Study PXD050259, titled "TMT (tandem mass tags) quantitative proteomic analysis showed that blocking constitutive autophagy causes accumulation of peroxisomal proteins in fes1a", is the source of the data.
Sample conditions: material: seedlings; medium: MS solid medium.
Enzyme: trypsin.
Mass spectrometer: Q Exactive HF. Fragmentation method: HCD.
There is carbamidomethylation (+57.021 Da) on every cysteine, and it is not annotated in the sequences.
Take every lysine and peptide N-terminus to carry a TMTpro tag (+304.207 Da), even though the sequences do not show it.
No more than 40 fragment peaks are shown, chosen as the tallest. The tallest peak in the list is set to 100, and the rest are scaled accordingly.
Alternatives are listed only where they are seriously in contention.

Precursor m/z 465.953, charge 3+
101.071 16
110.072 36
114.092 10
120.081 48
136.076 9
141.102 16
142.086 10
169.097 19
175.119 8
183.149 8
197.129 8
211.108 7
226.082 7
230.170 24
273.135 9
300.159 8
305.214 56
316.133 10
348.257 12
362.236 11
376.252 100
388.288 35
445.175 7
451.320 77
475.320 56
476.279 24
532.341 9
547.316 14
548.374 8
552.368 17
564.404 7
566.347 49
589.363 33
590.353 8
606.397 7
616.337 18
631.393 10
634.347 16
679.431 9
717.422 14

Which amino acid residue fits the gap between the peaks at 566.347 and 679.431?
That is a gap of 113.084, so it matches leucine or isoleucine (L/I) (residue mass 113.084).

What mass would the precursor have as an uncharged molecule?
In daltons, 1394.837, from (m/z − 1.00728) × 3.

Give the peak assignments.
376.25: b1, 451.32: y1, 305.21: cleaved tag, 475.32: b2, 566.35: y2, 589.36: b3, 101.07: imm(Q), 717.42: b4, 348.26: a1, 679.43: y3

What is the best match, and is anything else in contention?
AVNQLDK (near certain, 99%)

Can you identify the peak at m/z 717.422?
The peak at m/z 717.422 belongs to b4, i.e. the first 4 residues (AVNQ), charge 1+.

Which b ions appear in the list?
b1, b2, b3 and b4.

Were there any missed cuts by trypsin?
None.

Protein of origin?
Enhancer of mRNA-decapping protein 4 (VCS, Q9LTT8), residues 1058 to 1064 (other genes whose proteins hold it: 2).